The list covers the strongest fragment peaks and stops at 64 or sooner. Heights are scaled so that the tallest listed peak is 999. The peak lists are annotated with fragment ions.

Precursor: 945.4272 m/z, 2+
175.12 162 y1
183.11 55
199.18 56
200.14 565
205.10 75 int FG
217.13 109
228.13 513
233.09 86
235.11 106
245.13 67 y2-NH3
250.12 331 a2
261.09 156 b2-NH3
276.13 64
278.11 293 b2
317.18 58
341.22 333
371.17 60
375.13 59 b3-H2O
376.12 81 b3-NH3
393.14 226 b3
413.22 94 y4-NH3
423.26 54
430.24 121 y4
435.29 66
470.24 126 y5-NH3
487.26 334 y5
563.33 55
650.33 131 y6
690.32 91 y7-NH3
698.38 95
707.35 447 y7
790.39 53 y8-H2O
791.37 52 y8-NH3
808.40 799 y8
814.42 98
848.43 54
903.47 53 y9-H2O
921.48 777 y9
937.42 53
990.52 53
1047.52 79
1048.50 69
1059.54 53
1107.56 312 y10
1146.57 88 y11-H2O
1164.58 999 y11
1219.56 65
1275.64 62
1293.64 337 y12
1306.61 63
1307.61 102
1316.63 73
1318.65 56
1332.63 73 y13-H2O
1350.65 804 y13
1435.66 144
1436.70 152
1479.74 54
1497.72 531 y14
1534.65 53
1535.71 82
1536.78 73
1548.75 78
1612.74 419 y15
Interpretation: NYDFGEGWLTGYGPASR
Posterior probability: 99%
Elemental formula: C86H116N22O27
Mass error: +1.0 ppm
Share of listed intensity explained: 68%
Neutral mass: 1888.840 Da
Order taken from the database: N1-Y2, P14-S16

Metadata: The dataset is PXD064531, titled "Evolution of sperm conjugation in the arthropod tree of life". Recorded for this sample: organism: Cuerna striata; material: spermatostyles (pooled from several males); extract: SDS-PAGE gel slice, in-gel tryptic digest; fraction: gel slice 2. The peptides come from proteins digested with trypsin. Run on Orbitrap Fusion Lumos.